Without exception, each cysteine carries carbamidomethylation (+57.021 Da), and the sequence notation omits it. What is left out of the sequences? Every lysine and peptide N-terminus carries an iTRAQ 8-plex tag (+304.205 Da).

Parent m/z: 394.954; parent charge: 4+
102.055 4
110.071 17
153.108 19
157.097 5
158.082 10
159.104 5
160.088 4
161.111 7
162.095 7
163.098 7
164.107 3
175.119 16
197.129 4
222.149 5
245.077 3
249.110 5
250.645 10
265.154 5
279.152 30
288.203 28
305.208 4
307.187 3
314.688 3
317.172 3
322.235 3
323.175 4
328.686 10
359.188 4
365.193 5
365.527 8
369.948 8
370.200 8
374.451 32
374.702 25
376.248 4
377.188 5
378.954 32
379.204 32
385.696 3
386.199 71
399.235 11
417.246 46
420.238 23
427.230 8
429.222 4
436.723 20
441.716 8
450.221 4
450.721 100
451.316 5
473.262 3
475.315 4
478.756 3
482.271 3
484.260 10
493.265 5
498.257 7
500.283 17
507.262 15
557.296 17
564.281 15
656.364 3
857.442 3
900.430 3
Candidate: DHVDELM[+15.9949]EIR
Confidence in the match: 0.99
PTMs: oxidation on M7 | Elemental formula: C59[13C]7H109N18[15N]O23S | Share of listed intensity explained: 64% | Cleavages seen: 9 of 9 | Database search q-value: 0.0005 | Organism: Phaeodactylum tricornutum
Interpreted peaks: 175.119 -> y1; 288.203 -> y2; 417.246 -> y3; 564.281 -> y4; 420.238 -> b1; 557.296 -> b2; 279.152 -> b2++; 656.364 -> b3; 328.686 -> b3++; 386.199 -> b4++; 900.430 -> b5; 450.721 -> b5++; 507.262 -> b6++; 399.235 -> y3-H2O; 500.283 -> y4-CH4SO; 441.716 -> b5-H2O++; 498.257 -> b6-H2O++; 378.954 -> parent-CH4SO++++; 245.077 -> DE internal; 102.055 -> E immonium; 110.071 -> H immonium; 379.204 -> parent-CH4SO++++ isotope

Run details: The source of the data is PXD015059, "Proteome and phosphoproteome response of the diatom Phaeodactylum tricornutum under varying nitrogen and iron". The sample was prepared from Phaeodactylum tricornutum. The sample: material: cells. Digestion was done with trypsin. Instrument = LTQ Orbitrap Velos.